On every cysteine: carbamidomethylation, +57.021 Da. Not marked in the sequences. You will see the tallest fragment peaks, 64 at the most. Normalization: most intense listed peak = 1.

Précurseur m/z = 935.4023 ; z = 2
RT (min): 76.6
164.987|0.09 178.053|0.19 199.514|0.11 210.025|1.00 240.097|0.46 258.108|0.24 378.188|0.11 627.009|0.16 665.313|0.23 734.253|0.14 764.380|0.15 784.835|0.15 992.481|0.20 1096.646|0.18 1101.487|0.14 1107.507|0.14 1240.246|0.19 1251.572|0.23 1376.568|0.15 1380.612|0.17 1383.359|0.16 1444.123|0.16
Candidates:
1) EQMTESGDVEVCINMK 0.90
Modified residues: only the fixed ones | Formula: C74H124N20O30S3 | Explained intensity: 38% | Precursor neutral mass: 1868.790 Da | Residues whose order the peaks leave open: E1-Q2, M3-T4, S6-G7, V9-E10, C12-K16
Assigned peaks: 665.313: y(5) | 764.380: y(6) | 992.481: y(8) | 1107.507: y(9) | 1251.572: y(11) | 1380.612: y(12) | 258.108: b(2) | 240.097: b(2)-H2O

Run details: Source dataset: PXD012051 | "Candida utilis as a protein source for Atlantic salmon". Organism of origin: Salmo salar. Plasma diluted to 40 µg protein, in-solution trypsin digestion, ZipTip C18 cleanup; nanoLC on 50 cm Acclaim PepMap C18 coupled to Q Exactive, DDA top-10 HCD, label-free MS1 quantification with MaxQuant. Sample details: material: blood plasma. Digested with trypsin. Data acquired on Q Exactive.